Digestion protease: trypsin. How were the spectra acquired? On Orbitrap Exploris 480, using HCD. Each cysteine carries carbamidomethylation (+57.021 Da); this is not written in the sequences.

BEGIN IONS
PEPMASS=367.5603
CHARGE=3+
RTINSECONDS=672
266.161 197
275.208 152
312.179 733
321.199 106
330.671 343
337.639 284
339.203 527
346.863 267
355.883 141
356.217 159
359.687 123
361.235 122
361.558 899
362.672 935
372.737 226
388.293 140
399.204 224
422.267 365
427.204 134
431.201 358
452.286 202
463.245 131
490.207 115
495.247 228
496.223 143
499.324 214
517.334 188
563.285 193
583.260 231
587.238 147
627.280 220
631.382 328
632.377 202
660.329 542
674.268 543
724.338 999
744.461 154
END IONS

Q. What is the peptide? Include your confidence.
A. EKVLNELKK
Chance of being right: 0.99
Next best: none

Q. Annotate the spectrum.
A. 275.208 [y2], 388.293 [y3], 517.334 [y4], 631.382 [y5], 744.461 [y6], 372.737 [y6^2], 422.267 [y7^2], 499.324 [y4-H2O], 339.203 [b3-H2O], 452.286 [b4-H2O], 361.558 [parent-H2O^3]

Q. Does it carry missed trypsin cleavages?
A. Missed after K2 and K8; count 2.

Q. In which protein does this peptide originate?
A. DNA topoisomerase 1 (topA, Q1D812), residues 522 to 530.